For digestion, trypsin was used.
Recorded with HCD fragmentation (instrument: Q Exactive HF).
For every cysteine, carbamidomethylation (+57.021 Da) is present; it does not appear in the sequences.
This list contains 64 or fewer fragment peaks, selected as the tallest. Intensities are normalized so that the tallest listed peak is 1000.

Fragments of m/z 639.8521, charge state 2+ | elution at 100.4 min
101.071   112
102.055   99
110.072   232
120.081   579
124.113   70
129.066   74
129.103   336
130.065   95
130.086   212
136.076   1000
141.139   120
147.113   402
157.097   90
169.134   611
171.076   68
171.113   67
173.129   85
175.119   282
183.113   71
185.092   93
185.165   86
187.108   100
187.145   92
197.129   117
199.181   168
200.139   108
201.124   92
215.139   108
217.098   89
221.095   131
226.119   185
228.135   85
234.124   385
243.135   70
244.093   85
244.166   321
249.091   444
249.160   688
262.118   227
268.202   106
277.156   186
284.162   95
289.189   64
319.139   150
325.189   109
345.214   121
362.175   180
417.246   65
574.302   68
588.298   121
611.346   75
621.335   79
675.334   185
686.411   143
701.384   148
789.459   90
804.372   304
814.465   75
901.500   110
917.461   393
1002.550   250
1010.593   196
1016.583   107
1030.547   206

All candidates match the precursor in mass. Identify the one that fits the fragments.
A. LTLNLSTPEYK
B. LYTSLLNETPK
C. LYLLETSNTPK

B, which is LYTSLLNETPK. The counts of b and y ions that match are 2 for A, 9 for B and 5 for C.

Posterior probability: 99%
Annotation: 147.113 y1; 244.166 y2; 345.214 y3; 588.298 y5; 701.384 y6; 814.465 y7; 901.500 y8; 1002.550 y9; 277.156 b2; 129.103 y1-H2O; 130.086 y1-NH3; 574.302 y10-H2O++; 917.461 b8-NH3; 249.160 a2; 102.055 immonium E; 136.076 immonium Y
Apparently also in the isolation window: M[Oxidation]TLLEEELER (2+, m/z 639.82): 175.119 y1; 249.091 b2; 362.175 b3; 417.246 y3; 675.334 y5; 804.372 y6; 1030.547 y8